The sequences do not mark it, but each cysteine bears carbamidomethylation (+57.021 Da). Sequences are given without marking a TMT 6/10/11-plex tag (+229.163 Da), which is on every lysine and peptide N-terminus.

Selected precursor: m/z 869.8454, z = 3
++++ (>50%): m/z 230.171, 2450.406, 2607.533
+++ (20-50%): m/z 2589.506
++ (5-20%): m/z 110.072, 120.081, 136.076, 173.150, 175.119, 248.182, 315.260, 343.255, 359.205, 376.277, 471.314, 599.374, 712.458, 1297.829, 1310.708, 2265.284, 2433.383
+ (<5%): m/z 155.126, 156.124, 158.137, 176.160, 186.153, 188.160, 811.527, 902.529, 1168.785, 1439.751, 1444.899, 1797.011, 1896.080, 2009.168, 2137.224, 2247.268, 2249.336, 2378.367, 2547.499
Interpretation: IQQLVKEFFNGKEPSR (0.99)
PTMs: only the fixed ones | Molecular formula: C111[13C]12H198N27[15N]3O31 | Calculated mass: 2606.5153 Da | Matched intensity: 64% | Bonds covered: 11 of 15 | Protein's organism: Homo sapiens | Observed mass: 2606.514 Da | Residues whose order the peaks leave open: F9-N10, G11-E13, P14-S15
Annotation:
y1: 175.12
y3: 359.21
y6: 902.53
y9: 1310.71
y10: 1439.75
y11: 1797.01
y12: 1896.08
y13: 2009.17
y14: 2137.22
y15: 2265.28
b1: 343.26
b2: 471.31
b3: 599.37
b4: 712.46
b5: 811.53
b6: 1168.79
b7: 1297.83
b8: 1444.90
b13: 2249.34
y15-H2O: 2247.27
a1: 315.26
prec: 2607.53
Imm-F: 120.08
whole tag: 230.17

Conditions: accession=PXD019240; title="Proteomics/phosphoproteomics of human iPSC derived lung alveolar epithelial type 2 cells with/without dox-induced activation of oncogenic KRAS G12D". Derived from Homo sapiens. Sample details: strain: iPSC line with NKX2-1 GFP and SFTPC tdTomato reporters; material: iPSC-derived alveolar epithelial type 2 cells; genotype: doxycycline-inducible KRAS G12D in AAVS1; extract: whole proteome; tmt mix: doxycycline vs vehicle. Enzyme used for proteolysis: trypsin. Mass spectrometer: Q Exactive HF-X. The software merged each recognised isotope cluster into one peak at charge 1.